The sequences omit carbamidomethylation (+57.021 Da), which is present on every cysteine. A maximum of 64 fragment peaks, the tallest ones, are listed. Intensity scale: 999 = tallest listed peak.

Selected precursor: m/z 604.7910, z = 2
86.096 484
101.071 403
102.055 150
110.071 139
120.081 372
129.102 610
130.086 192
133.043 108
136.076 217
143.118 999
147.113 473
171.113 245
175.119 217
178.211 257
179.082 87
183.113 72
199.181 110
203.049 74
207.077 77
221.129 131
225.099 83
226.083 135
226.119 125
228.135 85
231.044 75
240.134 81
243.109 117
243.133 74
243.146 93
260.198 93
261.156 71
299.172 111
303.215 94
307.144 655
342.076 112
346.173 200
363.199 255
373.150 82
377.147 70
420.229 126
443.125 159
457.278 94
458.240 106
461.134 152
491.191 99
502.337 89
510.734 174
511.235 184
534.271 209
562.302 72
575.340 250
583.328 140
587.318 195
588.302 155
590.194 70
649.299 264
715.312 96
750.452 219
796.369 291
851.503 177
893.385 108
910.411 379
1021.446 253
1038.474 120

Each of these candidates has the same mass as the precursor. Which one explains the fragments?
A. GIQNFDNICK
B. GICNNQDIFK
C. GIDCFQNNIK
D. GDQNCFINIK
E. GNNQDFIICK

It is A, GIQNFDNICK. Matching b and y ions: 10 for A, 3 for B, 4 for C, 2 for D and 3 for E.

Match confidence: 0.99
Marked peaks: 143.118 is a2, 307.144 is y2, 129.102 is y1-H2O, 86.096 is immonium L/I, 147.113 is y1, 101.071 is immonium Q, 910.411 is y7, 120.081 is immonium F, 796.369 is y6, 649.299 is y5, 1021.446 is y8-NH3, 171.113 is b2, 534.271 is y4, 130.086 is y1-NH3, 511.235 is y8-H2O++ isotope, 510.734 is y8-H2O++, 420.229 is y3, 1038.474 is y8, 243.109 is internal QN, 299.172 is b3, 133.043 is immonium C(cam), 893.385 is y7-NH3, 491.191 is internal NFDN, 228.135 is internal NI, 377.147 is internal NFD